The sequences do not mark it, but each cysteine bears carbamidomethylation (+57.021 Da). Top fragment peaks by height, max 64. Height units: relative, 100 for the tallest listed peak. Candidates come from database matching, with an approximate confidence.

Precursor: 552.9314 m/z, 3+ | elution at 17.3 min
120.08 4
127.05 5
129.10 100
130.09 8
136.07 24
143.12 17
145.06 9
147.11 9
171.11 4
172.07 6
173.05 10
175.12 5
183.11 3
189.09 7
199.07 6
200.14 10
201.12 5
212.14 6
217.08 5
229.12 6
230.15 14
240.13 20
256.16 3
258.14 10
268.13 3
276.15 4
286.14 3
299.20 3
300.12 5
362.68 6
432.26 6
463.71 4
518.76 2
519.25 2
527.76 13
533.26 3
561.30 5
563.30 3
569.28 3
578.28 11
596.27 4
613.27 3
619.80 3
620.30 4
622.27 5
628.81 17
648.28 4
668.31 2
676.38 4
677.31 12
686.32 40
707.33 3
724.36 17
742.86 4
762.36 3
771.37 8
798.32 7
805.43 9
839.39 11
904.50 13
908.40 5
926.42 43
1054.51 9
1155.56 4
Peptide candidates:
- N[Deamidated]GIDTTKSDYEREK: 0.98
Formula: C68H109N19O29; Explained intensity: 80%; Bond coverage: 13 of 13; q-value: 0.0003
Interpreted peaks: 129.10 = y1-H2O | 926.42 = y7 | 686.32 = y11++ | 136.07 = imm(Y) | 143.12 = internal GI-CO | 724.36 = y5 | 628.81 = y10++ | 230.15 = internal TK | 527.76 = y8++ | 677.31 = y11-H2O++ | 839.39 = y6 | 578.28 = y9++ | 173.05 = b2 | 258.14 = a3 | 145.06 = a2 | 1054.51 = y8 | 147.11 = y1 | 130.09 = y1-NH3 | 771.37 = y13++ | 189.09 = internal DT-CO | 199.07 = internal DT-H2O | 432.26 = y3 | 362.68 = y5++ | 212.14 = internal TK-H2O | 229.12 = internal ID | 561.30 = y4 | 217.08 = internal DT | 908.40 = y7-H2O | 201.12 = internal ID-CO | 742.86 = y12++ | 171.11 = internal GI | 276.15 = y2 | 620.30 = y10-H2O++ 13C | 1155.56 = y9 | 463.71 = y7++ | 286.14 = b3 | 619.80 = y10-H2O++ | 613.27 = b11++ | 707.33 = y5-NH3 | 569.28 = y9-H2O++ | 268.13 = b3-H2O | 762.36 = y13-H2O++ | 518.76 = y8-H2O++ | 519.25 = y8-NH3++

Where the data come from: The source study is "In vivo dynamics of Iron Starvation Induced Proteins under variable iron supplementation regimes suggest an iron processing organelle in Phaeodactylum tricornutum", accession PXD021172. The biological source of the sample is Phaeodactylum tricornutum. Conditions of this sample: material: cells. Digestion enzyme: trypsin. The peptides were measured on Q Exactive Plus.